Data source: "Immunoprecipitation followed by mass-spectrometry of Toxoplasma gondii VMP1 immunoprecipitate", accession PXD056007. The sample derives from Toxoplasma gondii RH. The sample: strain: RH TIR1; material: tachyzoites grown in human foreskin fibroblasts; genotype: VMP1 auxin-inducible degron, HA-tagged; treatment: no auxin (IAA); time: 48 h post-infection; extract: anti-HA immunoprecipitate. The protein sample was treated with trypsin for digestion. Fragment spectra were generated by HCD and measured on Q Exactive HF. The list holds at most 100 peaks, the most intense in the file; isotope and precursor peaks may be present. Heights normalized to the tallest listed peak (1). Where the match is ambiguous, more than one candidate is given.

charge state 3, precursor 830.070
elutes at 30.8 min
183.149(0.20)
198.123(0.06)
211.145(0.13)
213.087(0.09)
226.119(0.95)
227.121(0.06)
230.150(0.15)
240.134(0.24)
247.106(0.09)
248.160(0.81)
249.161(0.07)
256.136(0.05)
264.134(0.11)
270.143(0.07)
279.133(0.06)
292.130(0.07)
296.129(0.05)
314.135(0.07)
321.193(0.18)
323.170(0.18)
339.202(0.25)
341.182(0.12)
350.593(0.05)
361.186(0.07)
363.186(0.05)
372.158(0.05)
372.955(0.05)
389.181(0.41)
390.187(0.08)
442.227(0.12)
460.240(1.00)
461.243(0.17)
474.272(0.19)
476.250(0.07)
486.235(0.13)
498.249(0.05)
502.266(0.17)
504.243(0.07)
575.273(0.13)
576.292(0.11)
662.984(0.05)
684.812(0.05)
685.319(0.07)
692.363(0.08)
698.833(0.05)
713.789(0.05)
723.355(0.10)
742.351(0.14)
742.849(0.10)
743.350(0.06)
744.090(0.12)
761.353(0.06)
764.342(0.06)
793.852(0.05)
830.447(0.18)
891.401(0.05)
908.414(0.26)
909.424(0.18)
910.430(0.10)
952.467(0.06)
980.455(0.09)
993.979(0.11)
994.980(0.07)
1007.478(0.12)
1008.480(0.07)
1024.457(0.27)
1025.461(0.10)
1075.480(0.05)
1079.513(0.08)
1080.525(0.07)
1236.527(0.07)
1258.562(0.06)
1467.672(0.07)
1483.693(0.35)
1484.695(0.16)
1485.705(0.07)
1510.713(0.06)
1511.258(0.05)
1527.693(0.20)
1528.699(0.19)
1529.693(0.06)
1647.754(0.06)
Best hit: LPQYPAATYPQNHVFWDPDTK
How sure: 99%
Modified residues: none; Elemental formula: C117H162N28O33; Calculated monoisotopic mass: 2487.1859 Da; Explained intensity: 74%; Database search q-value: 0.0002; Measured neutral mass: 2487.188 Da
Ions assigned: 183.149 a2, 198.123 int(PQ-CO), 211.145 b2, 213.087 int(DP), 226.119 int(PQ), 227.121 int(PQ) isotope, 230.150 y2-H2O, 240.134 int(PAA), 248.160 y2, 249.161 y2 isotope, 264.134 int(QY-CO), 279.133 y5-H2O++, 292.130 int(QY), 314.135 int(PDT), 321.193 b3-H2O, 339.202 b3, 341.182 int(PAAT), 363.186 y3, 389.181 int(PQY), 390.187 int(PQY) isotope, 442.227 y4-H2O, 460.240 y4, 461.243 y4 isotope, 474.272 a4, 486.235 int(PQYP), 498.249 int(NHVF), 502.266 b4, 504.243 y8++, 575.273 y5, 576.292 int(PQNHV), 684.812 y11-H2O++, 685.319 y11-NH3++, 723.355 int(PQNHVF), 742.351 y12++, 742.849 y12++ isotope, 743.350 y12++ 2nd isotope, 761.353 y6, 891.401 y7-NH3, 908.414 y7, 909.424 y7 isotope, 910.430 y7 2nd isotope, 993.979 y17++, 1007.478 y8, 1008.480 y8 isotope, 1258.562 y10, 1483.693 y12, 1484.695 y12 isotope, 1485.705 y12 2nd isotope